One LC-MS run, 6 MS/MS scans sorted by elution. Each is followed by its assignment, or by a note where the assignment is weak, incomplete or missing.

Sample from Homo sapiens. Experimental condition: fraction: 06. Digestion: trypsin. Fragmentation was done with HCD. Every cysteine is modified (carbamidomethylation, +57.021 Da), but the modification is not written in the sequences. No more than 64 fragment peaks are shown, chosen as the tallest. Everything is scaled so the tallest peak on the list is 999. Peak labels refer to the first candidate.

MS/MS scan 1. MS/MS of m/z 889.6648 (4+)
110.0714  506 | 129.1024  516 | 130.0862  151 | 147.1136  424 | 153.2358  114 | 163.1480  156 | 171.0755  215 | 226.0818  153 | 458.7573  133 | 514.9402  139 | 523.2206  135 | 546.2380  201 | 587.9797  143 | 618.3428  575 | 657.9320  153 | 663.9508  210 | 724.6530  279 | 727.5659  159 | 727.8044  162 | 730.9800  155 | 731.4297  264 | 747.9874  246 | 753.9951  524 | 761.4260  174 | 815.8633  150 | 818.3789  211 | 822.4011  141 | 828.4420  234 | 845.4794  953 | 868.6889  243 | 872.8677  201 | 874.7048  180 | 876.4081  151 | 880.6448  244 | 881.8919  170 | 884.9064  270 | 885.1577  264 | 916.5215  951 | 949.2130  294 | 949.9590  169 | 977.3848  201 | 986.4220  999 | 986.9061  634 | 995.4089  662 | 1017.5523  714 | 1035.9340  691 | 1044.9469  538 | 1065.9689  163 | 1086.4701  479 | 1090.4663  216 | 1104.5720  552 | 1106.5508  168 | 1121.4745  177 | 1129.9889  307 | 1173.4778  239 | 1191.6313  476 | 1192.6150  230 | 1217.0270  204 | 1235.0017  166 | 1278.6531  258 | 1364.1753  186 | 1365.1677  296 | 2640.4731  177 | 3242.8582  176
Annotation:
110.0714 H immonium
129.1024 y1-H2O
130.0862 y1-NH3
147.1136 y1
458.7573 y8++
523.2206 b4
618.3428 y5
663.9508 b18+++
731.4297 y6
822.4011 y24+++
828.4420 y7-NH3
845.4794 y7
872.8677 b15++
884.9064 parent-H2O++++
885.1577 parent-NH3++++
916.5215 y8
986.4220 b18-H2O++
986.9061 b18-NH3++
995.4089 b18++
1017.5523 y9
1035.9340 b19-H2O++
1044.9469 b19++
1086.4701 b20-H2O++
1090.4663 b9
1104.5720 y10
1129.9889 b21-H2O++
1191.6313 y11
1217.0270 b23-H2O++
1278.6531 y12
Peptide call: EQHQHSDLDSNQTHSSGTVTSSSSTANIDDLKK selected as M+1
Match confidence: 90%
Lower-ranked matches: none in contention
Theoretical neutral mass: 3553.6153 Da
Order not fixed by the main ion series: E1-Q4, H5-D9, S10-S15, S16-T18, T20-S21, D29-K32

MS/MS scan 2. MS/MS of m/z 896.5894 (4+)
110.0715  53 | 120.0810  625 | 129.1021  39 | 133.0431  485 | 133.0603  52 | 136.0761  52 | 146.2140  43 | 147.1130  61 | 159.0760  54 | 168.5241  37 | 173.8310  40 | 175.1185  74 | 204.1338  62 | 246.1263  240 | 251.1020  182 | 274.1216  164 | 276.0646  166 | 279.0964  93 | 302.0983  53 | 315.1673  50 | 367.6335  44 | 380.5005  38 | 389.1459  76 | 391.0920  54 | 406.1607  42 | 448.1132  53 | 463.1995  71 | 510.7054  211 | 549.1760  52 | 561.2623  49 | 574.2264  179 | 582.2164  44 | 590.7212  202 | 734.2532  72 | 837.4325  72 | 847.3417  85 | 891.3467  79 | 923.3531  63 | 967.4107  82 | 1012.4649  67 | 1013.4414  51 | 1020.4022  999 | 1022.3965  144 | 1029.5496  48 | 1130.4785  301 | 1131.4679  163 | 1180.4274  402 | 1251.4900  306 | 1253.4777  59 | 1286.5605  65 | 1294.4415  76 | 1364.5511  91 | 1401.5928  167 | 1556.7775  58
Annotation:
120.0810 F immonium
129.1021 y1-H2O
133.0431 a1
147.1130 y1
159.0760 TG internal
204.1338 y2
246.1263 a2
274.1216 b2
276.0646 CD internal
302.0983 GED internal
315.1673 y3-NH3
389.1459 b3
391.0920 CDD internal
448.1132 CDDG internal
510.7054 y9++
549.1760 CICD internal
561.2623 y5
574.2264 b5
590.7212 y10++
734.2532 b6
847.3417 b7
923.3531 y8
1020.4022 y9
1180.4274 y10
1294.4415 b11
1364.5511 y12
Peptide call: CIDGQCICDDGFTGEDCSQLACPSDCNDQGK selected as M+1
Match confidence: 85%
Lower-ranked matches: none in contention
Theoretical neutral mass: 3581.3204 Da
Order not fixed by the main ion series: C1-I2, G4-Q5, C8-G11, F12-Q19, L20-A21, S24-C26, N27-Q29

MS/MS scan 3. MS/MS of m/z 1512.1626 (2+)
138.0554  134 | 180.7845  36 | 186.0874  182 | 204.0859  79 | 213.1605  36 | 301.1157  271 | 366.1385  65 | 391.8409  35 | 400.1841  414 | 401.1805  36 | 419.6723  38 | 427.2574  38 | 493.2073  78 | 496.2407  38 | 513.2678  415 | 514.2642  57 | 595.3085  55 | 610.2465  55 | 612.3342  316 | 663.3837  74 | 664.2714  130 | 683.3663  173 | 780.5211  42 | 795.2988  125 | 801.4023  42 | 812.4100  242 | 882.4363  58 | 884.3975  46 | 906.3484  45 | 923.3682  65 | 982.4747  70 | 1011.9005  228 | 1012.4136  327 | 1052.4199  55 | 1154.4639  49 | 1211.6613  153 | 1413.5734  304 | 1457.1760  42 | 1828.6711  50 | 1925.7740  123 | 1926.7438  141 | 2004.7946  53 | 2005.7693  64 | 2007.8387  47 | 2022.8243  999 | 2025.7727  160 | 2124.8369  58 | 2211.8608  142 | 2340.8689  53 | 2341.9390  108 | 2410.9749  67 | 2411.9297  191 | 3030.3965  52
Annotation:
186.0874 b2
213.1605 VL internal
301.1157 b3
400.1841 b4
427.2574 DVLV internal
493.2073 y4
496.2407 b5-NH3
513.2678 b5
595.3085 b6-NH3
610.2465 PPGNDE internal
612.3342 b6
664.2714 y6
683.3663 b7
795.2988 y7
812.4100 b8
882.4363 b9-NH3
906.3484 y8-NH3
923.3682 y8
982.4747 b10-H2O
1011.9005 y18++
1052.4199 y9
1413.5734 y12
1925.7740 y17
2004.7946 y18-H2O
2005.7693 y18-NH3
2022.8243 y18
2410.9749 y22
Peptide call: NADVLVAESTPPGNDEPYTEQMGNCGEK selected as M+1
Match confidence: 90%
Lower-ranked matches: none in contention
Theoretical neutral mass: 3021.2968 Da
Order not fixed by the main ion series: N1-A2, S9-T10, P12-E16, P17-T19, G23-N24, C25-K28

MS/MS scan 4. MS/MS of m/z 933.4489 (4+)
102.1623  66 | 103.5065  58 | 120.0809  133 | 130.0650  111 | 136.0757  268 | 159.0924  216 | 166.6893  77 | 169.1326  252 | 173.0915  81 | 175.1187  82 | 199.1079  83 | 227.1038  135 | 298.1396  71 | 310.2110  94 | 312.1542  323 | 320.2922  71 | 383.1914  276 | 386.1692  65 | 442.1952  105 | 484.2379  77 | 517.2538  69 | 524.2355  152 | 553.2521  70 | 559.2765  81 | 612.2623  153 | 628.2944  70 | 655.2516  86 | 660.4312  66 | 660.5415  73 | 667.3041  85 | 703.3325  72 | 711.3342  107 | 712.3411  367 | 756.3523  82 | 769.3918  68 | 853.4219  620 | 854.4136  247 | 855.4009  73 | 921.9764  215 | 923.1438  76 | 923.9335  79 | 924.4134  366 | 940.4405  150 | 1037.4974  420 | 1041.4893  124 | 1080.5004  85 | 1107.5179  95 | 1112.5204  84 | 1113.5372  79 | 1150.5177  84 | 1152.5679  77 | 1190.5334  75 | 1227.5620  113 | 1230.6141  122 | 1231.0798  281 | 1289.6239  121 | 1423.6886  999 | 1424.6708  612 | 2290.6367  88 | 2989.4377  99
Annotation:
120.0809 F immonium
136.0757 Y immonium
159.0924 W immonium
173.0915 a2
175.1187 y1
298.1396 PEA internal
310.2110 IPV internal
312.1542 PVD internal
383.1914 PVDA internal
386.1692 QEQ internal
442.1952 b5-H2O
484.2379 PVDAT internal
524.2355 PEAPE internal
559.2765 b6
628.2944 b7-H2O
667.3041 PPSQEQ internal
703.3325 y13-H2O++
712.3411 y13++
853.4219 y7
940.4405 y8
1041.4893 y9
1112.5204 y10
1227.5620 y11
1230.6141 y22++
1423.6886 y13
Peptide call: EASTAVSTPEAPEPPSQEQWAIPVDATSPVGDFYR selected as M+1
Match confidence: 85%
Lower-ranked matches: none in contention
Theoretical neutral mass: 3728.7482 Da
Order not fixed by the main ion series: E1-V6, S7-E13, P14-I22, P23-V24, P29-Y34

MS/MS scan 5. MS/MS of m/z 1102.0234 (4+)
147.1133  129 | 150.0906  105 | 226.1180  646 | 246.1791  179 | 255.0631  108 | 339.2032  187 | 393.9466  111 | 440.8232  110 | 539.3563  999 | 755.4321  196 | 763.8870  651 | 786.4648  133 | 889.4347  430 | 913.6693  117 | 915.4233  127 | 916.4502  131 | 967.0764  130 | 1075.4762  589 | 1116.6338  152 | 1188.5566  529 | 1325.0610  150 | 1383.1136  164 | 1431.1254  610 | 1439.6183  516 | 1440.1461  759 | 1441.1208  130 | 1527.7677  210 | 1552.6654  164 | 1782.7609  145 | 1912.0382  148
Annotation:
147.1133 y1
226.1180 PQ internal
246.1791 y2
339.2032 LPQ internal
539.3563 y5
755.4321 y7
763.8870 y13++
1075.4762 y9
1188.5566 y10
1325.0610 b24-H2O++
1431.1254 b26-H2O++
1440.1461 b26++
Peptide call: QDMGEEAEEEPQKVN[Deamidated]GEVSHVDIDVLPQIICCSEPPVVK
Match confidence: 40%
Lower-ranked matches: Q[Deamidated]DMGEEAEEEPQKVNGEVSHVDIDVLPQIICCSEPPVVK (10%); QDMGEEAEEEPQKVNGEVSHVDIDVLPQIICCSEPPVVK selected as M+1 (5%)

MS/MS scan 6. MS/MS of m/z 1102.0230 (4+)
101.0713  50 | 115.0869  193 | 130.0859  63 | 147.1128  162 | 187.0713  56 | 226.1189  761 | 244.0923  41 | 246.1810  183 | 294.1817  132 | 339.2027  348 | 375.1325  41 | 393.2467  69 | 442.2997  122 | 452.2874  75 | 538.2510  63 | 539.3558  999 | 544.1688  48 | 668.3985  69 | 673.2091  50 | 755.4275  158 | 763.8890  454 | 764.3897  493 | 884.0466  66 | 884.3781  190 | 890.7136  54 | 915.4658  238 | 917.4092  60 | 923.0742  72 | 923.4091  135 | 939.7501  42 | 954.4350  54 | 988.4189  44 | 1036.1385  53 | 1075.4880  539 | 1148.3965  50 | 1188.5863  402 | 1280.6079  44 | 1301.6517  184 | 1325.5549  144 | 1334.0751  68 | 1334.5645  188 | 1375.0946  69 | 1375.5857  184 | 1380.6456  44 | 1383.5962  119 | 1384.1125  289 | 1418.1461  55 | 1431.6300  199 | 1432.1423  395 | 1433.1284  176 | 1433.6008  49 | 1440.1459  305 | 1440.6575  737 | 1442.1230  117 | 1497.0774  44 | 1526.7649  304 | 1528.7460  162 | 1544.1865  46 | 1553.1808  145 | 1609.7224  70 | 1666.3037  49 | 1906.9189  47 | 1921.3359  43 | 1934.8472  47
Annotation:
101.0713 a1
130.0859 y1-NH3
147.1128 y1
187.0713 GE internal
226.1189 PQ internal
244.0923 b2
246.1810 y2
294.1817 PPV internal
339.2027 LPQ internal
375.1325 b3
393.2467 PPVV internal
442.2997 y4
452.2874 LPQI internal
538.2510 y9++
539.3558 y5
544.1688 b5-NH3
668.3985 y6
673.2091 b6-NH3
755.4275 y7
763.8890 y13++
764.3897 y13++ M+1
915.4658 y8
1075.4880 y9
1148.3965 b10
1188.5863 y10
1301.6517 y11
1325.5549 b24-NH3++
1334.0751 b24++
1375.0946 b25-NH3++
1375.5857 b25-NH3++ M+1
1383.5962 b25++
1431.6300 b26-NH3++
1432.1423 b26-NH3++ M+1
1440.1459 b26++
1440.6575 b26++ M+1
1526.7649 y13
1544.1865 b28-NH3++
Peptide call: QDMGEEAEEEPQKVN[Deamidated]GEVSHVDIDVLPQIICCSEPPVVK
Match confidence: 80%
Lower-ranked matches: QDMGEEAEEEPQ[Deamidated]KVNGEVSHVDIDVLPQIICCSEPPVVK (10%)